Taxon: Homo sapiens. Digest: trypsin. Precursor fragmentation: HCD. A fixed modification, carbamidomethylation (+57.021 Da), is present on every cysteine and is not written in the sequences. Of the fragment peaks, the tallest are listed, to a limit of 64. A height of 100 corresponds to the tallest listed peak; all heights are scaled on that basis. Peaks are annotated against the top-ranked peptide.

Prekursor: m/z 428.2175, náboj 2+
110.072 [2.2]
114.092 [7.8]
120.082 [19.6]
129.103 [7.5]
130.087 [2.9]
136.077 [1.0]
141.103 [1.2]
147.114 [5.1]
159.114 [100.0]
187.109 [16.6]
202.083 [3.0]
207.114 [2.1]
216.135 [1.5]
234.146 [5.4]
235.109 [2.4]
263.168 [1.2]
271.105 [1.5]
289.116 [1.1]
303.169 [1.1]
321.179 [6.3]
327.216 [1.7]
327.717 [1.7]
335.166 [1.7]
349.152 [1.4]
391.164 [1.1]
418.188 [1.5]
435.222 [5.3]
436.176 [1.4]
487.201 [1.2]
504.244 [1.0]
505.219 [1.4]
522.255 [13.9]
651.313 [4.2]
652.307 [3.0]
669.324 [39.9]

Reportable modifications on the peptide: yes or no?
No reportable modification.

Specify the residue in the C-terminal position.
Residue: lysine (K).

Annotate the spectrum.
a2 159.114, y6 669.324, Imm-F 120.082, b2 187.109, y5 522.255, y1-H2O 129.103, y3 321.179, y2 234.146, y4 435.222, y1 147.114, y6-H2O 651.313, internal SN 202.083, y1-NH3 130.087, internal FS 235.109, internal FS-CO 207.114, y6²⁺ 335.166, y2-H2O 216.135, internal SNS-H2O 271.105, internal FSN 349.152, internal SNS 289.116, y3-H2O 303.169, y5-H2O 504.244

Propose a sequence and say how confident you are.
SVFSNSSK (very strong, 99%)

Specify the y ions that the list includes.
y1, y2, y3, y4, y5 and y6.